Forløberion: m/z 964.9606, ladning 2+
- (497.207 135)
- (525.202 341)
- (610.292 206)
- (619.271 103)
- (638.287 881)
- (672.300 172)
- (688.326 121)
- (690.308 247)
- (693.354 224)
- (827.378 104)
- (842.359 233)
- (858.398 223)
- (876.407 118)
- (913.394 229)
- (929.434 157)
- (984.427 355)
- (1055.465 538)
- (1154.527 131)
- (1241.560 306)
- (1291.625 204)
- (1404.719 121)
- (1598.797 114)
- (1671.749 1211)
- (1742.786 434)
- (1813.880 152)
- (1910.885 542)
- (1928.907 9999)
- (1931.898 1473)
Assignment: DTNGHLPDTWVGGFDAVK
P(correct): 90%
Modified residues: none
Elemental formula: C86H125N23O28
Calculated mass: 1927.9064 Da
Neutral mass: 1927.907 Da
Residues the ladder does not order: T2-N3, G4-H5, P7-V11, G12-K18
Peaks accounted for: a5 = 497.21 | b5 = 525.20 | a6 = 610.29 | b6 = 638.29 | y7 = 693.35 | y12 = 1291.63 | y13 = 1404.72 | y15 = 1598.80 | y17 = 1813.88 | prec = 1928.91

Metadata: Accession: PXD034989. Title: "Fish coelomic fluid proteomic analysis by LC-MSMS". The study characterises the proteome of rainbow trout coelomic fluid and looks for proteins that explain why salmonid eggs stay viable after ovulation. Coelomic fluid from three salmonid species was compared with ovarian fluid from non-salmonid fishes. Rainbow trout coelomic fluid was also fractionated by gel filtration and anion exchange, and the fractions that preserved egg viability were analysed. enzyme=trypsin. Which instrument? timsTOF Pro.